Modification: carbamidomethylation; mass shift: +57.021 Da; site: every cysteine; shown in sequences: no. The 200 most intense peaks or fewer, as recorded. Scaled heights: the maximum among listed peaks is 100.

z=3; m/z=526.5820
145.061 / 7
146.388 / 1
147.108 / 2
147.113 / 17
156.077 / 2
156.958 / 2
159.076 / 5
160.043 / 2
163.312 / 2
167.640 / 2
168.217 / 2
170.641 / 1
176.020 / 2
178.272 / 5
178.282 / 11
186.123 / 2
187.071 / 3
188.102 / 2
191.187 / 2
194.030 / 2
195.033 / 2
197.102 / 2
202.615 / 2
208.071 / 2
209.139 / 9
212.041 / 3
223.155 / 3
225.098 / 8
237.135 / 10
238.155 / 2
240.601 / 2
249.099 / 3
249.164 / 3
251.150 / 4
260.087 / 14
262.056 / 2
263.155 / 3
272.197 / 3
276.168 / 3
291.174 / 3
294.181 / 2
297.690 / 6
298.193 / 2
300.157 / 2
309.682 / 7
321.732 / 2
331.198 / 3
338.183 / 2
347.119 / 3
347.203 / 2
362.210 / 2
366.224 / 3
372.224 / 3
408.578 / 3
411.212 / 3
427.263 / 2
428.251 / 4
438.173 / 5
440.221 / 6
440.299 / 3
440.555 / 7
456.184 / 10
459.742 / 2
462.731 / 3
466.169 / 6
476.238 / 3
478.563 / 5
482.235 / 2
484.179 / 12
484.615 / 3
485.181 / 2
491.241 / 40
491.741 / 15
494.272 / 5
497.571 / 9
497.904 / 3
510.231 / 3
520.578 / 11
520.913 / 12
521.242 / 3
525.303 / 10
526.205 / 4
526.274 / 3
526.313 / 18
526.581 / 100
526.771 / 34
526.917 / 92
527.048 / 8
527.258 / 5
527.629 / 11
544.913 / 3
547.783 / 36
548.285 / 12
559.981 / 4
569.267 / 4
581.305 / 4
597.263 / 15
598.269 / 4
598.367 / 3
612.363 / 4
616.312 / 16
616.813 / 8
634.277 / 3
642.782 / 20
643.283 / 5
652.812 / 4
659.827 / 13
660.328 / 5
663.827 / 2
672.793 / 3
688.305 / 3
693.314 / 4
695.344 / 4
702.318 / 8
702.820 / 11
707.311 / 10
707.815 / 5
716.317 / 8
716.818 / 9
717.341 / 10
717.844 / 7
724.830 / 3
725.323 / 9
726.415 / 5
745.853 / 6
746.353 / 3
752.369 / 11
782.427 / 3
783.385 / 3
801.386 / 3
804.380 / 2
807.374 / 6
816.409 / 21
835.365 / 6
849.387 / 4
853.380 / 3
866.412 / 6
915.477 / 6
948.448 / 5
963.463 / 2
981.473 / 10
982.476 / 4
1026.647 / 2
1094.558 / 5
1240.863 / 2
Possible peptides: {"SGDSHLGGGSREGSFK": "secure"}
Theoretical neutral mass: 1576.7230 Da | Source protein: Integrator complex subunit 13 (INTS13, Q9NVM9) | Position in protein: 296-311 | Taxon: Homo sapiens | Precursor neutral mass: 1576.724 Da | Order taken from the database: G8-S14
Fragment annotation: 147.113 = y1, 294.181 = y2, 462.731 = y9 2+, 981.473 = y10, 491.241 = y10 2+, 1094.558 = y11, 547.783 = y11 2+, 616.312 = y12 2+, 659.827 = y13 2+, 440.221 = y13 3+, 717.341 = y14 2+, 478.563 = y14 3+, 745.853 = y15 2+, 497.571 = y15 3+, 145.061 = b2, 260.087 = b3, 347.119 = b4, 484.179 = b5, 597.263 = b6, 642.782 = b14 2+, 716.317 = b15 2+, 963.463 = y10-H2O, 482.235 = y10-H2O 2+, 466.169 = b5-H2O, 707.311 = b15-H2O 2+, 456.184 = a5, 569.267 = a6, 520.578 = p-H2O 3+, 526.581 = p 3+, 159.076 = EG-CO internal, 187.071 = EG internal, 197.102 = SH-CO internal, 223.155 = HL-CO internal, 225.098 = SH internal, 251.150 = HL internal, 338.183 = SHL internal, 440.555 = y13 3+ isotope, 485.181 = b5 isotope, 491.741 = y10 2+ isotope, 497.904 = y15 3+ isotope, 520.913 = p-H2O 3+ isotope, 526.917 = p 3+ isotope, 548.285 = y11 2+ isotope, 598.269 = b6 isotope, 616.813 = y12 2+ isotope, 643.283 = b14 2+ isotope, 660.328 = y13 2+ isotope, 707.815 = b15-H2O 2+ isotope, 716.818 = b15 2+ isotope, 717.844 = y14 2+ isotope, 746.353 = y15 2+ isotope, 982.476 = y10 isotope

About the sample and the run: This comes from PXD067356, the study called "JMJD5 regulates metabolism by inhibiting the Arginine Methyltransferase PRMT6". Species listed for the study: Homo sapiens and Mus musculus. The sample was digested using trypsin. Instrument: Orbitrap Fusion Lumos; fragmentation: HCD.